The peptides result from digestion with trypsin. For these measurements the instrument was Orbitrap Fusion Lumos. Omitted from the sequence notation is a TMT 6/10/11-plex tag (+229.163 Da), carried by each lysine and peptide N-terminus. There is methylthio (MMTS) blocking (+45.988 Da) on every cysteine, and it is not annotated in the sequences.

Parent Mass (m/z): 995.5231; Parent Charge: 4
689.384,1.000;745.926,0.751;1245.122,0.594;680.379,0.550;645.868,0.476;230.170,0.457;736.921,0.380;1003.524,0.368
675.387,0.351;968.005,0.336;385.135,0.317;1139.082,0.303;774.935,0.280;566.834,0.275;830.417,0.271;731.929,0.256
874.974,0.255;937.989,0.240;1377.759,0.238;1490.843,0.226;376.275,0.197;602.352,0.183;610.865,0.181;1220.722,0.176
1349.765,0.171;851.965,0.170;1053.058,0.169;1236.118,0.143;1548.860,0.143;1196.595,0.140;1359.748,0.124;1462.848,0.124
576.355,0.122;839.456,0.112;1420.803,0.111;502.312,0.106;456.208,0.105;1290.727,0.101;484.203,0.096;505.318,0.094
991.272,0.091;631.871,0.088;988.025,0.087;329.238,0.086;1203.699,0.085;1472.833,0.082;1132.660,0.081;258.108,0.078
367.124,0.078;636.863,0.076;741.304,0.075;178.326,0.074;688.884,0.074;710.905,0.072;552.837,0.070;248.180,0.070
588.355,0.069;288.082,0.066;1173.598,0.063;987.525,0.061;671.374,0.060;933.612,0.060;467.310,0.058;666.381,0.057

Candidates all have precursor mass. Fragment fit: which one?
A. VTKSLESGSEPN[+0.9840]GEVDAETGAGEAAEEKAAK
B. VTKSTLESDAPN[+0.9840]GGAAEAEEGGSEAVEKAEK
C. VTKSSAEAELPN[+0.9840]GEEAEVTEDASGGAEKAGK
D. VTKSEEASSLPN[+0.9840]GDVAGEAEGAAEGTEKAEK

Candidate D.

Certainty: very strong
Matched peaks: 230.17 [intact tag]; 258.11 [internal AGE]; 288.08 [internal N[+0.9840]GD]; 329.24 [b1]; 376.28 [y1]; 385.14 [internal PN[+0.9840]GD]; 467.31 [y4²⁺]; 484.20 [internal PN[+0.9840]GDV]; 502.31 [b5²⁺]; 505.32 [y2]; 566.83 [b6²⁺]; 576.36 [y3]; 588.36 [internal TEK]; 602.35 [b7²⁺]; 610.87 [y7²⁺]; 636.86 [b8-H2O²⁺]; 645.87 [b8²⁺]; 666.38 [y8-H2O²⁺]; 675.39 [y8²⁺]; 680.38 [b9-H2O²⁺]; 689.38 [b9²⁺]; 710.91 [y9²⁺]; 736.92 [b10-H2O²⁺]; 745.93 [b10²⁺]; 774.94 [y11²⁺]; 830.42 [y21³⁺]; 839.46 [y12²⁺]; 851.97 [b12²⁺]; 874.97 [y13²⁺]; 933.61 [y4]; 937.99 [b14²⁺]; 968.01 [y15²⁺]; 987.53 [b15²⁺]; 988.03 [b15²⁺ isotope]; 991.27 [prec-NH3⁴⁺]; 1003.52 [y16²⁺]; 1053.06 [y17²⁺]; 1132.66 [b6]; 1139.08 [y19²⁺]; 1196.60 [y20²⁺]; 1203.70 [b7]; 1220.72 [y7]; 1236.12 [b21-NH3²⁺]; 1245.12 [y21²⁺]; 1290.73 [b8]; 1349.77 [y8]; 1359.75 [b9-H2O]; 1377.76 [b9]; 1420.80 [y9]; 1462.85 [a10]; 1472.83 [b10-H2O]; 1490.84 [b10]; 1548.86 [y11]